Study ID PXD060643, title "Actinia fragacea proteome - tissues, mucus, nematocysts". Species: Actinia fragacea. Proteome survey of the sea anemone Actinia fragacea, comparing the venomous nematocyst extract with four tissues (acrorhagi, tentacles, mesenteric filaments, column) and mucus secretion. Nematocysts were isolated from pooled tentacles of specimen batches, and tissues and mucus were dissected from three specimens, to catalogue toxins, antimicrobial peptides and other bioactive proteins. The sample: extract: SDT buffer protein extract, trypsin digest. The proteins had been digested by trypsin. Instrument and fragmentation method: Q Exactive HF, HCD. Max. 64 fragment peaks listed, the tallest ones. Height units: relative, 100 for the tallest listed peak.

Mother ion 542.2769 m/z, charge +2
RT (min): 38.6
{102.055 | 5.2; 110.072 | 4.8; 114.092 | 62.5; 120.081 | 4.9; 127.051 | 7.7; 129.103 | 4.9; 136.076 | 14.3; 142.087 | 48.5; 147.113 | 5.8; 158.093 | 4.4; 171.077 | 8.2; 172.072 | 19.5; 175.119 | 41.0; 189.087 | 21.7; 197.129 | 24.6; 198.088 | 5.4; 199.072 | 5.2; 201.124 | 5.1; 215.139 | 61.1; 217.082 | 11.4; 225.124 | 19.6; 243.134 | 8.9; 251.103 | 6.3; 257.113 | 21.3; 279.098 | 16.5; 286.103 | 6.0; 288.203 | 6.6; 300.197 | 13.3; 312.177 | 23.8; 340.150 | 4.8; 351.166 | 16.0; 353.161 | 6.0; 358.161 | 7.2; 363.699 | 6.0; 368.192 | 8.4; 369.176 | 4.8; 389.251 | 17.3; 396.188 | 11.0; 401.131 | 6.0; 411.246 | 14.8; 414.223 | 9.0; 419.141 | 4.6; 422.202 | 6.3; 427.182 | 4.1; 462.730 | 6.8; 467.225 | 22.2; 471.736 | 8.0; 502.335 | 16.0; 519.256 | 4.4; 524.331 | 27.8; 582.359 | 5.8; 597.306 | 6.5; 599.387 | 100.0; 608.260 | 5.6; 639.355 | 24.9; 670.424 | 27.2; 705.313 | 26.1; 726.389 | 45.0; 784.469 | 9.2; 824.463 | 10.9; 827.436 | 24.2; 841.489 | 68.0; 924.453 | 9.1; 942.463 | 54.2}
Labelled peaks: y1 +R (175.119); y2 +H (312.177); y3 +V (411.246); y4 +L (524.331); y5 +D (639.355); y6 +S (726.389); y6^2 (363.699); y7 +T (827.436); y7^2 (414.223); y8 +D (942.463); y8^2 (471.736); b1 +[+42.0106]-V (142.087); b2 +D (257.113); b3 +T (358.161); y1-17 (158.093); y8-18 (924.453); y8-18^2 (462.730); b3-18 (340.150); b4-18 (427.182); a1 (114.092); internal TS-18 (171.077); internal TS (189.087); internal DT-18 (199.072); internal DT (217.082); internal DTSD (419.141); imm. H (110.072)
Call: [+42.0106]-VDTSDLVHR
Probability: 0.99
Molecular formula: C45H74N14O17
Error: +3.3 ppm
Cleavages seen: 8 of 8
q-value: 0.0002
From protein: Uncharacterized protein LOC116296661 (LOC116296661, A0A6P8I7A6)
Protein positions: 2-10
Measured neutral mass: 1082.539 Da
Stretches of unproven order: none
Likely also present: ELGNAPLTIR (2+, m/z 542.31): b2 (243.134); y2 (288.203); y3 (389.251); y4 (502.335); y5 (599.387); y6 (670.424); y7 (784.469); y8 (841.489)